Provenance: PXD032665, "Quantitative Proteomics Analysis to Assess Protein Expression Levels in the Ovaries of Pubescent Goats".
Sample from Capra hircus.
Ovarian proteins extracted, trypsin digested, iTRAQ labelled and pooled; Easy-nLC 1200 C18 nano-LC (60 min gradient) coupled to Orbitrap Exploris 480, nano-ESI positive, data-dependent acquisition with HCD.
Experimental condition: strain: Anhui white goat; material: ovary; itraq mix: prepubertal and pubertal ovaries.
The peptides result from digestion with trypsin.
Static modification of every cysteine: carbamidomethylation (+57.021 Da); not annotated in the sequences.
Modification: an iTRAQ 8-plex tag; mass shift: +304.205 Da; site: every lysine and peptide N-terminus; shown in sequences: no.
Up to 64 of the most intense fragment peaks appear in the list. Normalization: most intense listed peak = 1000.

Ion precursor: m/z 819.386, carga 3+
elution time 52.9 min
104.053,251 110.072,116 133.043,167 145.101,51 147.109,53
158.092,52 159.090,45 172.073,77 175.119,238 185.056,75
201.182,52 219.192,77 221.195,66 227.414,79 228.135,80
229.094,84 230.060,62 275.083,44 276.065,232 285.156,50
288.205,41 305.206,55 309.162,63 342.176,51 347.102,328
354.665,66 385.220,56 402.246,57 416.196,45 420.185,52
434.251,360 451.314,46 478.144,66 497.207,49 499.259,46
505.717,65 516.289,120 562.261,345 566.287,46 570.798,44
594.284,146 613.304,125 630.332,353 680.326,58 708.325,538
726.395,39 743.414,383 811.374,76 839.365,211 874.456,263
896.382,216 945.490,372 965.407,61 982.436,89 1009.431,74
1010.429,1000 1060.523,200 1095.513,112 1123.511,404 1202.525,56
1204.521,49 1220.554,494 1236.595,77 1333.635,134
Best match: ECNMGNLICDAMINNNLR [near certain, 99%]
Chemical formula: C91[13C]7H166N31[15N]O33S4
Theoretical neutral mass: 2455.1383 Da
Share of listed intensity explained: 83%
Cleavages seen: 17 of 17
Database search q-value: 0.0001
Precursor neutral mass: 2455.136 Da
Stretches of unproven order: none
Fragment ions:
175.119	y1+
288.205	y2+
402.246	y3+
516.289	y4+
630.332	y5+
743.414	y6+
874.456	y7+
945.490	y8+
1060.523	y9+
1220.554	y10+
1333.635	y11+
434.251	b1+
594.284	b2+
708.325	b3+
839.365	b4+
896.382	b5+
1010.429	b6+
1123.511	b7+
1236.595	b8+
158.092	y1-NH3+
385.220	y3-NH3+
499.259	y4-NH3+
613.304	y5-NH3+
726.395	y6-NH3+
1202.525	y10-H2O+
566.287	a2+
680.326	a3+
811.374	a4+
982.436	a6+
1095.513	a7+
172.073	int. GN
228.135	int. NL
229.094	int. NN
275.083	int. CN
276.065	int. CD
285.156	int. GNL
342.176	int. INN
347.102	int. CDA
416.196	int. MGNL
478.144	int. CDAM
104.053	imm. M
133.043	imm. C(cam)